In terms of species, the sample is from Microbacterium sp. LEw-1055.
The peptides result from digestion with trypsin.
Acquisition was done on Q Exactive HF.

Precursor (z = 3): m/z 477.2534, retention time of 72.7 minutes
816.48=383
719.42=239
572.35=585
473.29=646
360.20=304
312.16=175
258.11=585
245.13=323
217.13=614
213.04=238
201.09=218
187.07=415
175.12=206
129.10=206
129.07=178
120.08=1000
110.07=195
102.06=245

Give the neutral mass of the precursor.
Subtract 1.00728 from the m/z and multiply the result by 3: 1428.738 Da.

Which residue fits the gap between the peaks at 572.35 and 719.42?
A gap of 147.07 fits phenylalanine (F), residue mass 147.07.

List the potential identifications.
AGEAEGVPFVLNAR, probability 99%

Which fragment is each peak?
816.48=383 [y7]
719.42=239 [y6]
572.35=585 [y5]
473.29=646 [y4]
360.20=304 [y3]
312.16=175 [unassigned]
258.11=585 [b3]
245.13=323 [unassigned]
217.13=614 [unassigned]
213.04=238 [unassigned]
201.09=218 [int. EA]
187.07=415 [int. GE]
175.12=206 [y1]
129.10=206 [unassigned]
129.07=178 [b2]
120.08=1000 [F immonium]
110.07=195 [unassigned]
102.06=245 [E immonium]

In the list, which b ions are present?
b2 and b3.

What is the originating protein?
Carboxyvinyl-carboxyphosphonate phosphorylmutase (MTE01_07850, A0A4Y3QL05, Microbacterium testaceum), residues 131 to 144 (shared; other genes: 1).

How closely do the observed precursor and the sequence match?
The expected m/z is 477.2527, making the error +1.6 ppm.

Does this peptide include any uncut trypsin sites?
No.